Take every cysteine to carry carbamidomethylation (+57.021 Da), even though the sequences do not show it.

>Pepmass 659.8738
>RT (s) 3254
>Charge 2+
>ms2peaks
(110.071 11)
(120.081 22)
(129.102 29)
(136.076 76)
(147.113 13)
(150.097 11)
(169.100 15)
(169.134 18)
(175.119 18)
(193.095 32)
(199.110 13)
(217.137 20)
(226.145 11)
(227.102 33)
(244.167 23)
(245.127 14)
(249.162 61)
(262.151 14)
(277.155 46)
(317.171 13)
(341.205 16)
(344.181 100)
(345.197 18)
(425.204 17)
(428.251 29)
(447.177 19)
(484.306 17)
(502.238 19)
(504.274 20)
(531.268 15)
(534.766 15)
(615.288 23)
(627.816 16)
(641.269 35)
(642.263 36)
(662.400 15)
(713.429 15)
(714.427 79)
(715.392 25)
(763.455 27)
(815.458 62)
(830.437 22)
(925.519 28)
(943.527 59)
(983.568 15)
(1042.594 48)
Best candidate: LYVQTPLIESR
Reliability: 0.99
Alternative assignments: n/a
PTMs: none
Explained intensity: 42%
Cleavages seen: 7 of 10
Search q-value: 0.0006
Stretches of unproven order: L1-Y2, P6-L7, I8-E9
Fragment ions: 136.076 [imm. Y], 175.119 [y1], 199.110 [internal TP], 245.127 [y2-NH3], 249.162 [a2], 262.151 [y2], 277.155 [b2], 504.274 [b4], 714.427 [y6], 815.458 [b7], 925.519 [y8-H2O], 943.527 [y8], 1042.594 [y9]

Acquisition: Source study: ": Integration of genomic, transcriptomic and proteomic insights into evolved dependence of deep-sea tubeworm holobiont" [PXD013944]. The sample: organism: Paraescarpia echinospica with endosymbiont; material: trophosome; setting: deep-sea cold seep. Proteolysis: trypsin. Tandem mass spectra were obtained on LTQ Orbitrap.